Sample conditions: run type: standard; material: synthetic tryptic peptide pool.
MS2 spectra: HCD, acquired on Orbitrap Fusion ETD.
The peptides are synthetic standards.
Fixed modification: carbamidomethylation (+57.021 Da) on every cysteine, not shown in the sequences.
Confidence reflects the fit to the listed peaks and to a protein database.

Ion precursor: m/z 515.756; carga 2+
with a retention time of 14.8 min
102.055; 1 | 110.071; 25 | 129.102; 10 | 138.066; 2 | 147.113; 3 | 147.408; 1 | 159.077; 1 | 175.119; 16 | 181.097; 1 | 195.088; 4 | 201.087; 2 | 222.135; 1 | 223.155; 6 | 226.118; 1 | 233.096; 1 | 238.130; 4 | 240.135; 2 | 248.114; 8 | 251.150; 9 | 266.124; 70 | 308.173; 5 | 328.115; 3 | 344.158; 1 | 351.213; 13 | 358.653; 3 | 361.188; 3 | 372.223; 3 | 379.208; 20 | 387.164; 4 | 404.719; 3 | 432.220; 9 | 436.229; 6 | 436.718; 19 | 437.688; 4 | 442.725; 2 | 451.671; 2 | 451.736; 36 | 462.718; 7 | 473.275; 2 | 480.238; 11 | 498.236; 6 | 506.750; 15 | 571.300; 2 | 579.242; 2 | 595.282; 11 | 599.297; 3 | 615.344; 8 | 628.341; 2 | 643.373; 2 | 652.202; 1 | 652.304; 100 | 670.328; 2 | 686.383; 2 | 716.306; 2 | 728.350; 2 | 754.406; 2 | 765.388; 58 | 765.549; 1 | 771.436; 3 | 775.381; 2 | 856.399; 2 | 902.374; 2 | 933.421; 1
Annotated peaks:
175.119,y1 +R
432.220,y4 +AAD
595.282,y5 +Y
652.304,y6 +G
765.388,y7 +L
480.238,y9^2+ +GH
266.124,b3 +AGH
379.208,b4 +L
436.229,b5 +G
599.297,b6 +Y
670.328,b7 +A
856.399,b9 +AD
344.158,y3-NH3
442.725,y8-H2O^2+
248.114,b3-H2O
238.130,a3
351.213,a4
571.300,a6
506.750,prec-H2O^2+
195.088,internal GH
223.155,internal HL-CO
251.150,internal HL
308.173,internal GHL
110.071,immonium H
Interpretation: AGHLGYAADR
Probability: 0.99
Mods: none; Intensity explained: 72%; Bonds covered: 7 of 9; Termini: one end was not made by the enzyme; Order not fixed by the main ion series: G2-H3, A8-D9